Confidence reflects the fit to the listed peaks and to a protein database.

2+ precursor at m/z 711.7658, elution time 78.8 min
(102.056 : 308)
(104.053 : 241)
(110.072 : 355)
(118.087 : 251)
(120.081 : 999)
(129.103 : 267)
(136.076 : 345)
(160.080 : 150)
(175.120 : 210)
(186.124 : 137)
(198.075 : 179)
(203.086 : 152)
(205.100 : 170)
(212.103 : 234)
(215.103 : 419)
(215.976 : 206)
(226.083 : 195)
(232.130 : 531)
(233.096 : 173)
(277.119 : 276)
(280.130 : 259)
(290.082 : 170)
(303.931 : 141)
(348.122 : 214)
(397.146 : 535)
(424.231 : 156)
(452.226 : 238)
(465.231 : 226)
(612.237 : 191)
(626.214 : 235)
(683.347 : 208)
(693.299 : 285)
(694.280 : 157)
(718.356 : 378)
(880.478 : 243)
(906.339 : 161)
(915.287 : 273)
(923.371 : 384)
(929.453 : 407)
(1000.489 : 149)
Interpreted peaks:
118.087 → y1
232.130 → y2
233.096 → b2
348.122 → b3
626.214 → b5
915.287 → b7
215.103 → y2-NH3
205.100 → a2
102.056 → imm. E
104.053 → imm. M
120.081 → imm. F
136.076 → imm. Y
Peptide call: MTDYDC(+57.02)EFENV
Estimated confidence: 0.99
Precursor mass error: +3.9 ppm; Bond coverage: 6 of 10; Source protein: Dermatopontin (Dpt, Q9QZZ6); Observed mass: 1421.517 Da; Stretches of unproven order: M1-T2, Y4-D5, C6-E7, F8-E9

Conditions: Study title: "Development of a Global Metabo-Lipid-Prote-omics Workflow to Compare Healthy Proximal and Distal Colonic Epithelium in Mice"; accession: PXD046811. This sample is of Mus musculus origin. Enzymatic digestion was performed using trypsin. Data were collected with HCD fragmentation on Q Exactive HF-X.